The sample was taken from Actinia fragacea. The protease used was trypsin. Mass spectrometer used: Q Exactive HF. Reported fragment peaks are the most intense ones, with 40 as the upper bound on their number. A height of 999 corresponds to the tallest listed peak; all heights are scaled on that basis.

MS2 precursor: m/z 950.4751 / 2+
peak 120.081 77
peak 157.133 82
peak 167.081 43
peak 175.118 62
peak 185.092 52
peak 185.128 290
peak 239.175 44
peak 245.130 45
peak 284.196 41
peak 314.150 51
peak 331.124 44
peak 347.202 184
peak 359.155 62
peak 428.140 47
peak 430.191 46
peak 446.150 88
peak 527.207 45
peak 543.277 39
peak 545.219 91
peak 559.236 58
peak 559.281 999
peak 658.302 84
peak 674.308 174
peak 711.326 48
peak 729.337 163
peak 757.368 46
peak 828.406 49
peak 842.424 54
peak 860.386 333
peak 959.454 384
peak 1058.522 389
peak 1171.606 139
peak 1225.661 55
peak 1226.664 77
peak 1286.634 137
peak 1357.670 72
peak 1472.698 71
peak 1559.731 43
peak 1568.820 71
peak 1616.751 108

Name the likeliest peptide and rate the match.
1. IAVGSDADIVVWDPDATR 0.99

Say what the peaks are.
- 157.13: a2
- 175.12: y1
- 185.13: b2
- 284.20: b3
- 331.12: GSDA internal
- 347.20: y3
- 359.16: VGSD internal
- 543.28: b6
- 559.28: y5
- 674.31: y6
- 711.33: b8-H2O
- 729.34: b8
- 842.42: b9
- 860.39: y7
- 959.45: y8
- 1058.52: y9
- 1171.61: y10
- 1286.63: y11
- 1357.67: y12
- 1472.70: y13
- 1559.73: y14
- 1616.75: y15

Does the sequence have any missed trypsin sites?
No missed cleavages.